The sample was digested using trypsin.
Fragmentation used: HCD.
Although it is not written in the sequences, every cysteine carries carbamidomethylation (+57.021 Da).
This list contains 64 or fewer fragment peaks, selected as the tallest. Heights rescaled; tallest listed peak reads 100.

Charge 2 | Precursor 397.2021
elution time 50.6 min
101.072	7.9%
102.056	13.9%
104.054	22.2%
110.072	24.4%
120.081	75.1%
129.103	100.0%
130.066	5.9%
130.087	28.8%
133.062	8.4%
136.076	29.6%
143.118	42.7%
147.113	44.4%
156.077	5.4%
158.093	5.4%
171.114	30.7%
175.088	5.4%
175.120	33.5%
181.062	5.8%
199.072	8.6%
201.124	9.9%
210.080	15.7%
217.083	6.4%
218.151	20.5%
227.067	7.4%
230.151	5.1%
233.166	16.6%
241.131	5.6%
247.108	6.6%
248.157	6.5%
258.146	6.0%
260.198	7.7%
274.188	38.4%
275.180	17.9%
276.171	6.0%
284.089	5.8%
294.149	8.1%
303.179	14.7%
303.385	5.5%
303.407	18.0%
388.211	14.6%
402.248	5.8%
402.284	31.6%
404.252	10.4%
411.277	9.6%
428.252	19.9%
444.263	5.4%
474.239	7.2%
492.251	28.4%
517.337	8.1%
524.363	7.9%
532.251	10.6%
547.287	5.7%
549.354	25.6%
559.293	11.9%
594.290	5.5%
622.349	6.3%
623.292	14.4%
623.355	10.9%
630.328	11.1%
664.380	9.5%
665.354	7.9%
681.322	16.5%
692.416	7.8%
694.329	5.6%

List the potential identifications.
VAMPTM[+15.9949]K
Conf.: 99%
Could also be: none close

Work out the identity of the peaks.
y1 (147.113), y2 (294.149), y4 (492.251), y5 (623.292), y6 (694.329), b2 (171.114), y1-H2O (129.103), y1-NH3 (130.087), y2-CH4SO (230.151), y4-CH4SO (428.252), y4-H2O (474.239), y5-CH4SO (559.293), y6-CH4SO (630.328), a2 (143.118), immonium M (104.054)

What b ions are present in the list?
b2.

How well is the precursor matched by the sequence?
Referenced to the computed m/z of 397.2010, the error is +2.9 ppm.

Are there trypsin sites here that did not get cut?
No missed sites.